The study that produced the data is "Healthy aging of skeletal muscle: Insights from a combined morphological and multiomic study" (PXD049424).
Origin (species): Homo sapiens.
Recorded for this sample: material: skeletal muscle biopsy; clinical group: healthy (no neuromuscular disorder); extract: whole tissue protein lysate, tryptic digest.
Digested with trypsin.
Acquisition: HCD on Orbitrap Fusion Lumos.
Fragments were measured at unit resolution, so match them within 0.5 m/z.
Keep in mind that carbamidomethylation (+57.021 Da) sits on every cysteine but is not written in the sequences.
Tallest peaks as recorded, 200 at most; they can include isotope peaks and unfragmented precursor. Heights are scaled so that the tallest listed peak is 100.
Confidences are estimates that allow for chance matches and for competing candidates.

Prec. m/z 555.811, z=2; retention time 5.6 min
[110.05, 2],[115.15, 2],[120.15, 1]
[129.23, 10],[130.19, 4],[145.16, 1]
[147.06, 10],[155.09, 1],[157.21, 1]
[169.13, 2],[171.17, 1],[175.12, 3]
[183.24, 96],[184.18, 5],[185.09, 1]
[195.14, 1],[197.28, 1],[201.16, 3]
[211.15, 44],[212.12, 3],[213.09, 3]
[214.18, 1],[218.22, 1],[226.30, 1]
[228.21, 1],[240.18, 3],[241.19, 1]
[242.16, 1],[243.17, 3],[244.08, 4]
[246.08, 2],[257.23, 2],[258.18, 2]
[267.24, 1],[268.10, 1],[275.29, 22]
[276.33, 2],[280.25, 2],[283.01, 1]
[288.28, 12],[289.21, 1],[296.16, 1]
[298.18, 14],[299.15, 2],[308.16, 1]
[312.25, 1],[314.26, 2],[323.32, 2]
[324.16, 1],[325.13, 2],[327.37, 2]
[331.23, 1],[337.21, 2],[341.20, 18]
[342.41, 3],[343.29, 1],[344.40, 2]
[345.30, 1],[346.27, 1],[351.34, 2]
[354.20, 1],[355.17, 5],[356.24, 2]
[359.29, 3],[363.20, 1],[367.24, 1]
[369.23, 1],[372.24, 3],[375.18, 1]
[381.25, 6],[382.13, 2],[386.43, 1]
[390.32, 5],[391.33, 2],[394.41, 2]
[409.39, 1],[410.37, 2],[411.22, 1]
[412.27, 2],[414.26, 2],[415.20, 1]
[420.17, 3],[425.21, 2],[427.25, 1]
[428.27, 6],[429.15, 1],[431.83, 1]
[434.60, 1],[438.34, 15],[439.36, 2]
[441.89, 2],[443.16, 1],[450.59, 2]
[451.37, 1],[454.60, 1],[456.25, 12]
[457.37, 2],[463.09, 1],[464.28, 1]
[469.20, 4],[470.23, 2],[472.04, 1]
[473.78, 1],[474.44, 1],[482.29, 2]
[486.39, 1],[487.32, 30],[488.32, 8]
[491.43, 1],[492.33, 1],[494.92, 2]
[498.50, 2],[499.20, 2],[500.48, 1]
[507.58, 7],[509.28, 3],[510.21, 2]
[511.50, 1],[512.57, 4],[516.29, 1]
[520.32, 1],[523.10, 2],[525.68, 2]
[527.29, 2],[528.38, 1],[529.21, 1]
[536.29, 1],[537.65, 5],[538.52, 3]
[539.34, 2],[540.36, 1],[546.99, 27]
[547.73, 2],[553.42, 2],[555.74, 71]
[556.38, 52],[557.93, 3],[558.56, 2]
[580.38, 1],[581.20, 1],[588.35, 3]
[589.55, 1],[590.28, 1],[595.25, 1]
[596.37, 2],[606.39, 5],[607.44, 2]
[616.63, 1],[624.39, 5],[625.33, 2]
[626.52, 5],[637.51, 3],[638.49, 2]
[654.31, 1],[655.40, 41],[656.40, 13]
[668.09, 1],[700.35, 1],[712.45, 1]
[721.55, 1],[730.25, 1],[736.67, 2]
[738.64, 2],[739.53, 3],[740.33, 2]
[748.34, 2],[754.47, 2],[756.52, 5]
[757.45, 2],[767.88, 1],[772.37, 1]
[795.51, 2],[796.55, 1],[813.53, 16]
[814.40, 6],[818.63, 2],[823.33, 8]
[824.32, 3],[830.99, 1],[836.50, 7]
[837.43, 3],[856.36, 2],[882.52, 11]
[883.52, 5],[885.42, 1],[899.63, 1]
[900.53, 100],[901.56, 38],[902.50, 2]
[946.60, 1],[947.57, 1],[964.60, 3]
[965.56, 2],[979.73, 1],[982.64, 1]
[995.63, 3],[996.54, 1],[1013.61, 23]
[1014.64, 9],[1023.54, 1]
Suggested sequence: PLSGTPAPN[+0.9840]KK, very strong
Mods: deamidation on N9; Share of listed intensity explained: 59%; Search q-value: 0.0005; Protein: Myozenin-1 (MYOZ1, Q9NP98); Location: 2-12; Species: Homo sapiens; Neutral mass: 1109.607 Da; Residues the ladder does not order: P6-A7
Peak identities: 129.23 -> y1-18 or y2-18(2+), 147.06 -> y1, 183.24 -> a2, 211.15 -> b2, 257.23 -> y2-18, 258.18 -> y2-17, 275.29 -> y2, 298.18 -> b3, 337.21 -> b4-18, 355.17 -> b4, 372.24 -> y3-18, 390.32 -> y3, 391.33 -> y3 M+1, 428.27 -> a5, 438.34 -> b5-18, 439.36 -> b5-18 M+1, 456.25 -> b5, 457.37 -> b5 M+1, 487.32 -> y4, 488.32 -> y4 M+1, 546.99 -> prec-18(2+), 606.39 -> b7-18, 607.44 -> b7-18 M+1, 624.39 -> b7, 625.33 -> b7 M+1, 655.40 -> y6, 656.40 -> y6 M+1, 739.53 -> y7-17, 740.33 -> y7-17 M+1, 756.52 -> y7, 757.45 -> y7 M+1, 813.53 -> y8, 814.40 -> y8 M+1, 836.50 -> b9, 837.43 -> b9 M+1, 882.52 -> y9-18, 900.53 -> y9, 901.56 -> y9 M+1, 964.60 -> b10, 965.56 -> b10 M+1, 995.63 -> y10-18, 996.54 -> y10-18 M+1, 1013.61 -> y10, 1014.64 -> y10 M+1